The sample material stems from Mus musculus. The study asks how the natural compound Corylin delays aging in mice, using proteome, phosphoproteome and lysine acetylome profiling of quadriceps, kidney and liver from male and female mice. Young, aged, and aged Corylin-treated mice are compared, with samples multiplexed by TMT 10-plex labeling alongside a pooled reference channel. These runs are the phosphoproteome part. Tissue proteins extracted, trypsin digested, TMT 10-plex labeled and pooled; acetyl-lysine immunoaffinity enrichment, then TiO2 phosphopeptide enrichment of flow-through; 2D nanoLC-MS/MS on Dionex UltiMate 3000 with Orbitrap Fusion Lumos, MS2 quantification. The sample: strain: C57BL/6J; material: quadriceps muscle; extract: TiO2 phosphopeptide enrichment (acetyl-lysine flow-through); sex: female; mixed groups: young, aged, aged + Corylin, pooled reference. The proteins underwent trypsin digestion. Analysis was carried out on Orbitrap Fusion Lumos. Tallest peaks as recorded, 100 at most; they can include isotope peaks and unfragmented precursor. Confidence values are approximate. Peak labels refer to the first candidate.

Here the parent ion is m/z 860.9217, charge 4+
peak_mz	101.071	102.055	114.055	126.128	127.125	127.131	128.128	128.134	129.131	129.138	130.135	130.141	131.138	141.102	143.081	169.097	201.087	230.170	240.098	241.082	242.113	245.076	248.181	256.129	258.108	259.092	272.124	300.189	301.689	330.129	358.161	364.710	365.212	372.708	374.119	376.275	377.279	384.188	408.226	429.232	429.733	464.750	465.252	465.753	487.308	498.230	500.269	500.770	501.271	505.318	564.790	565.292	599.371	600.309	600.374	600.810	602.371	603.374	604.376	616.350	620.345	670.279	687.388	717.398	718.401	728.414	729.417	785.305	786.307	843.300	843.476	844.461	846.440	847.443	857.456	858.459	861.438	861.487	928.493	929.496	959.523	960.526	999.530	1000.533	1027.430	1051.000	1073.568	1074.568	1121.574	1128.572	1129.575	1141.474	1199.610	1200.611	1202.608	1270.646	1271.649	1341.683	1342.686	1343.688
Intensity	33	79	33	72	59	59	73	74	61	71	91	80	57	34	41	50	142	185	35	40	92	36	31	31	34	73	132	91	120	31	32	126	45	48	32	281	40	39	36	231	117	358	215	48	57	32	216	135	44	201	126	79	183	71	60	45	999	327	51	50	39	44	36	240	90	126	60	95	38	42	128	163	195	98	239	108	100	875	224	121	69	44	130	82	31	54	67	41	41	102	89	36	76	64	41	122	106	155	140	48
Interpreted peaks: 376.275 y1 +K[+229.1629], 505.318 y2 +E, 602.371 y3 +P, 301.689 y3 2+, 717.398 y4 +D, 846.440 y5 +E, 959.523 y6 +L, 1073.568 y7 +N, 1202.608 y8 +E, 114.055 b1 +[+42.0106]-A, 242.113 b2 +Q, 599.371 b3 +K[+229.1629], 300.189 b3 2+, 728.414 b4 +E, 364.710 b4 2+, 857.456 b5 +E, 429.232 b5 2+, 928.493 b6 +A, 464.750 b6 2+, 999.530 b7 +A, 500.269 b7 2+, 1128.572 b8 +E, 564.790 b8 2+, 1199.610 b9 +A, 600.309 b9 2+, 1270.646 b10 +A, 1341.683 b11 +A, 487.308 y2-H2O, 141.102 internal-AP-CO, 143.081 internal-AA, 169.097 internal-AP, 201.087 internal-EA, 241.082 internal-EE-H2O, 245.076 internal-ED, 256.129 internal-PAS, 259.092 internal-EE, 272.124 internal-EAA, 330.129 internal-EEA, 358.161 internal-DLE, 384.188 internal-PASQ, 498.230 internal-PASQN, 616.350 internal-K[+229.1629]EE, 687.388 internal-K[+229.1629]EEA, 101.071 imm Q, 102.055 imm E, 230.170 whole tag, 126.128 reporter ion, 127.125 reporter ion, 127.131 reporter ion, 128.128 reporter ion, 128.134 reporter ion, 129.131 reporter ion, 129.138 reporter ion, 130.135 reporter ion, 130.141 reporter ion, 131.138 reporter ion, 365.212 b4 2+ isotope, 377.279 y1 isotope, 429.733 b5 2+ isotope, 465.252 b6 2+ isotope, 465.753 b6 2+ 2nd isotope, 500.770 b7 2+ isotope, 501.271 b7 2+ 2nd isotope, 565.292 b8 2+ isotope, 600.374 b3 isotope, 600.810 b9 2+ isotope, 603.374 y3 isotope, 604.376 y3 2nd isotope, 718.401 y4 isotope, 729.417 b4 isotope, 847.443 y5 isotope, 858.459 b5 isotope, 929.496 b6 isotope, 960.526 y6 isotope, 1000.533 b7 isotope, 1074.568 y7 isotope, 1129.575 b8 isotope, 1200.611 b9 isotope, 1271.649 b10 isotope, 1342.686 b11 isotope, 1343.688 b11 2nd isotope
Peptide call: [+42.0106]-AQK[+229.1629]EEAAEAAAPASQNGDDLENLEDPEK[+229.1629], almost certain
Error: -1.6 ppm
Explained intensity: 83%
Bonds covered: 19 of 27
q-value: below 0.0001
Protein: C->U-editing enzyme APOBEC-2 (Apobec2, Q9WV35)
Protein positions: 2-29
Observed mass: 3439.658 Da